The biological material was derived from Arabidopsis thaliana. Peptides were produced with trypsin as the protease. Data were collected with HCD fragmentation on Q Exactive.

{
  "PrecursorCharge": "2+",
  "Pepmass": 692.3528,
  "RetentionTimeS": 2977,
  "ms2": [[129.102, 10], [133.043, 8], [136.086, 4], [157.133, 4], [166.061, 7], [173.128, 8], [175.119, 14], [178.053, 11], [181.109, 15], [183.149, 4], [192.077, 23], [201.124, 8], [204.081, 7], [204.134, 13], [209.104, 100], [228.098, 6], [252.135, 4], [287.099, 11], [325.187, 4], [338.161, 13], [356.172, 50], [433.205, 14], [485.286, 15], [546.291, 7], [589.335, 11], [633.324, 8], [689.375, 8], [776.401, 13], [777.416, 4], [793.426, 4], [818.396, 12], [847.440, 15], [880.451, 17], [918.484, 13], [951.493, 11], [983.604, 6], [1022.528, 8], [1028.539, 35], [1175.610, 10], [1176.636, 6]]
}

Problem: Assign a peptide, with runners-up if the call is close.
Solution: AHFPINASIGGDGK 99%

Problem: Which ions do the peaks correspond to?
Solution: 129.10 is y1-H2O | 173.13 is int SI-CO | 181.11 is a2 | 201.12 is int SI | 204.13 is y2 | 209.10 is b2 | 287.10 is int GGDG | 325.19 is int PIN | 338.16 is b3-H2O | 356.17 is b3 | 433.21 is y5 | 546.29 is y6 | 633.32 is y7 | 818.40 is y9 | 1028.54 is y11 | 1175.61 is y12

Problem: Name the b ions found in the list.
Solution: b2 and b3.

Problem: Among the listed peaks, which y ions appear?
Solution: y2, y5, y6, y7, y9, y11 and y12.

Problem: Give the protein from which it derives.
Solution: Large ribosomal subunit protein uL6z/uL6y (RPL9B, P49209), residues 100 to 113 (other genes whose proteins hold it: 5).

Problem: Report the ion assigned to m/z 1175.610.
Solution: m/z 1175.610 is assigned as y12, that is, the last 12 residues (FPINASIGGDGK), charge 1+.